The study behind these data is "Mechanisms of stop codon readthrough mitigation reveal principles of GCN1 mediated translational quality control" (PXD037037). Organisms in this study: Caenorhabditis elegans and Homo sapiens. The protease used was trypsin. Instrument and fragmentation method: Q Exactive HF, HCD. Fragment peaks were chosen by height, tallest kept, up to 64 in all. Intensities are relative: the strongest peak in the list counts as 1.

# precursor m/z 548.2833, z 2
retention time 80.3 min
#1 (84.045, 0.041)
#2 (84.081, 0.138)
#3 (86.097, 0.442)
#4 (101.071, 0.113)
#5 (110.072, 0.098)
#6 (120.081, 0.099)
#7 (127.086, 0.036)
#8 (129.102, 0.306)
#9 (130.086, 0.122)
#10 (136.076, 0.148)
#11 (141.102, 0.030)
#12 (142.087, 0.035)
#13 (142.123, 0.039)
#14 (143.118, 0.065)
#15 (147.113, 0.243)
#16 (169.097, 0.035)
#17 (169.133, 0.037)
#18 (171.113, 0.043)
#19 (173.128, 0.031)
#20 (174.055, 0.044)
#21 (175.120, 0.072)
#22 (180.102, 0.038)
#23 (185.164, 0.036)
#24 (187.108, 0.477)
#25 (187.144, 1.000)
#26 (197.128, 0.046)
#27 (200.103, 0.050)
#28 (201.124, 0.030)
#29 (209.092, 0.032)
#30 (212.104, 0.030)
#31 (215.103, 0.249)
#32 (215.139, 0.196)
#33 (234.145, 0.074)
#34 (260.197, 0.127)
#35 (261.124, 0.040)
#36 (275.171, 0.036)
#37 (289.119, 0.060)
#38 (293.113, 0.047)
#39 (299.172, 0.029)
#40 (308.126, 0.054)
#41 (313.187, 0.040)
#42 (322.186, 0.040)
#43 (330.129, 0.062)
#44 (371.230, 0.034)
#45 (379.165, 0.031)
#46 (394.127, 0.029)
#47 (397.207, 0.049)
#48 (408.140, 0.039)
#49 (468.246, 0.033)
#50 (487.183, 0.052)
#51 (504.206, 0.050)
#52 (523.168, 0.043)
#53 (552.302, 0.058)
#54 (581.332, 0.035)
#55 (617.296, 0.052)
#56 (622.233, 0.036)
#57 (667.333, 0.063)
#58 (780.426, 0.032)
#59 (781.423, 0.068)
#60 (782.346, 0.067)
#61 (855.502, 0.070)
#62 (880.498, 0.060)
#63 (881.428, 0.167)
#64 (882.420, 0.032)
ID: TIVDDYELK, 0.99
Modifications: none
Formula: C49H78N10O18
Share of listed intensity explained: 56%
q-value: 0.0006
Fragment ions: 84.05: imm. E-H2O, 84.08: imm. K-NH3, 86.10: imm. L/I, 129.10: y1-H2O+, 130.09: y1-NH3+, 136.08: imm. Y, 147.11: y1+, 187.14: a2+, 197.13: b2-H2O+, 215.14: b2+, 260.20: y2+, 293.11: int(YE), 330.13: int(VDD), 371.23: y3-H2O+, 394.13: int(DDY), 408.14: int(DYE), 523.17: int(DDYE), 552.30: y4+, 667.33: y5+, 782.35: y6+, 881.43: y7+
Likely also present: DVVAQLAYSK, 2+, precursor 547.30. Ions: 215.10: b2+, 234.15: y2+, 397.21: y3+, 468.25: y4+, 581.33: y5+, 780.43: y7+